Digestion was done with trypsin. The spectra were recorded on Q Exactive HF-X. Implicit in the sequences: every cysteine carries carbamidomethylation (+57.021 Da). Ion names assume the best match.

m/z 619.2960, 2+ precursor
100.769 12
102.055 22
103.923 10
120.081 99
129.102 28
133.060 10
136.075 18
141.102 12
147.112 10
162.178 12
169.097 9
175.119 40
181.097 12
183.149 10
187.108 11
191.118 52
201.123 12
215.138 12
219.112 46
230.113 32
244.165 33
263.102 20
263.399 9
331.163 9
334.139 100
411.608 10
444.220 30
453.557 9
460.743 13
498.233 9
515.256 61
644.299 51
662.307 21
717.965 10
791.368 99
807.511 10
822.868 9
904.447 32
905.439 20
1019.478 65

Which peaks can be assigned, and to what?
175.119: y1 +R, 444.220: y4 +GPD, 515.256: y5 +A, 644.299: y6 +E, 791.368: y7 +F, 904.447: y8 +L, 1019.478: y9 +D, 219.112: b2 +AF, 334.139: b3 +D, 498.233: y5-NH3, 191.118: a2, 263.102: FD internal, 102.055: Imm-E, 120.081: Imm-F

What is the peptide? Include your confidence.
AFDLFEAGPDR (very strong)

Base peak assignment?
That's b3 at m/z 334.139, in other words the first 3 residues (AFD), charge 1+.